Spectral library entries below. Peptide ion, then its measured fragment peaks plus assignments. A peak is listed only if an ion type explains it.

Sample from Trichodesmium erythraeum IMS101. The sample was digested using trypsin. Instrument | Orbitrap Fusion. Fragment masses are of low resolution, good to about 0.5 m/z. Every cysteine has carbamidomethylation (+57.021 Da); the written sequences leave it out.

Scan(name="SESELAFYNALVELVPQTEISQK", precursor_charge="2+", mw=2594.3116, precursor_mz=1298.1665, mz_array=[217.06, 362.14, 415.09, 433.07, 475.19, 528.24, 599.29, 604.35, 705.32, 764.32, 930.46, 1029.46, 1112.38, 1271.60, 1370.62, 1371.78], intensity_array=[10, 17, 9, 7, 13, 11, 10, 9, 21, 9, 100, 7, 10, 10, 7, 8], annotation=["b2", "y3", "b4-H2O", "b4", "y4", "b5-H2O", "b6-H2O", "y5", "y6", "b7", "y8", "y9", "b10", "y11", "y12", "y12 13C"])
Probability: 99%

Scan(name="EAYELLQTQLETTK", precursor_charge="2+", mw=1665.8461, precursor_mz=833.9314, mz_array=[136.16, 147.15, 173.21, 183.12, 201.13, 230.23, 248.19, 346.17, 349.26, 364.17, 460.27, 475.20, 478.29, 493.20, 573.32, 588.25, 591.37, 592.35, 606.28, 701.36, 702.39, 719.46, 820.46, 821.45, 930.49, 931.46, 948.49, 949.52, 1044.54, 1061.55, 1062.56, 1174.63, 1175.65, 1189.60, 1303.66, 1304.65], intensity_array=[100, 9, 13, 10, 39, 17, 10, 31, 38, 33, 19, 31, 30, 23, 10, 12, 43, 9, 14, 13, 15, 32, 79, 24, 17, 43, 63, 24, 10, 80, 37, 41, 24, 9, 14, 9], annotation=["imm. Y", "y1", "a2", "b2-H2O", "b2", "y2-H2O", "y2", "b3-H2O", "y3", "b3", "y4-H2O", "b4-H2O", "y4", "b4", "y5-H2O", "b5-H2O", "y5", "y5 13C", "b5", "b6-H2O or y6-H2O", "y6-NH3 or b6-NH3", "y6", "y7", "y7 13C", "b8-H2O or y8-H2O", "b8-NH3 or y8-NH3", "y8", "y8 13C", "y9-NH3", "y9", "y9 13C", "y10", "y10 13C", "b10", "y11", "y11 13C"])
Probability: 99%

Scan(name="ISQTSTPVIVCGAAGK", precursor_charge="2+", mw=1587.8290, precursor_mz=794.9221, mz_array=[275.21, 346.16, 385.18, 403.26, 430.18, 563.31, 662.37, 663.38, 775.37, 874.46, 971.50, 1072.53, 1073.65, 1159.56], intensity_array=[22, 14, 14, 37, 19, 64, 49, 25, 36, 17, 100, 25, 16, 23], annotation=["y3", "y4", "y5-H2O", "y5", "b4", "y6", "y7", "y7 13C", "y8", "y9", "y10", "y11", "y11 13C", "y12"])
Probability: 99%

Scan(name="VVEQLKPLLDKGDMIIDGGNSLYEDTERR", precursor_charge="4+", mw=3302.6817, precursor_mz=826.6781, mz_array=[171.19, 175.12, 199.11, 456.27, 541.35, 561.33, 569.28, 698.78, 756.33, 800.03, 813.34, 822.39, 869.39, 907.52, 934.97, 951.36, 1021.42, 1036.11, 1085.43, 1143.01, 1304.56], intensity_array=[43, 14, 28, 19, 15, 29, 18, 100, 33, 24, 83, 14, 41, 12, 31, 14, 57, 15, 30, 19, 47], annotation=["a2", "y1", "b2", "b4", "y8^2 or a5", "y4", "b5", "y12^2", "y13^2 or y20-H2O^3", "y21^3", "y14^2", "precursor-H2O^4", "y15^2", "b8", "y16^2", "y7-NH3", "y18^2", "y27^3", "y19^2", "y20^2", "y23^2"])
Probability: 99%

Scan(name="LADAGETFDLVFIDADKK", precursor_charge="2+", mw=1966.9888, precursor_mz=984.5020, mz_array=[157.08, 185.11, 275.11, 300.14, 343.14, 371.14, 373.10, 390.16, 461.26, 529.21, 558.24, 576.25, 689.32, 788.31, 818.44, 836.40, 935.47, 1048.60, 1163.56, 1310.62, 1411.71, 1412.74, 1597.74], intensity_array=[48, 39, 34, 94, 46, 27, 26, 23, 64, 22, 28, 100, 38, 26, 23, 80, 28, 34, 36, 34, 41, 28, 26], annotation=["a2", "b2", "y2", "b3", "a4", "b4", "y3-NH3", "y3", "y4", "a6", "y5-H2O", "y5", "y6", "b8-NH3", "y7-H2O", "y7", "y8", "y9", "y10", "y11", "y12", "y12 13C", "y14"])
Probability: 99%

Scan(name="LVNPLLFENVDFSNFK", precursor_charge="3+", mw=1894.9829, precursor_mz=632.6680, mz_array=[147.18, 185.19, 213.20, 277.14, 294.22, 327.19, 391.19, 408.24, 424.28, 478.24, 495.28, 496.24, 509.34, 520.28, 537.34, 642.30, 650.41, 740.29, 757.32, 856.39, 970.40], intensity_array=[15, 53, 30, 20, 32, 27, 26, 27, 21, 12, 45, 20, 18, 14, 23, 64, 15, 12, 100, 22, 20], annotation=["y1", "a2", "b2", "y2-NH3", "y2", "b3", "y3-NH3", "y3", "b4", "y4-NH3", "y4", "y4 13C", "a5", "b5-NH3", "b5", "y5", "b6", "y6-NH3", "y6", "y7", "y8"])
Probability: 99%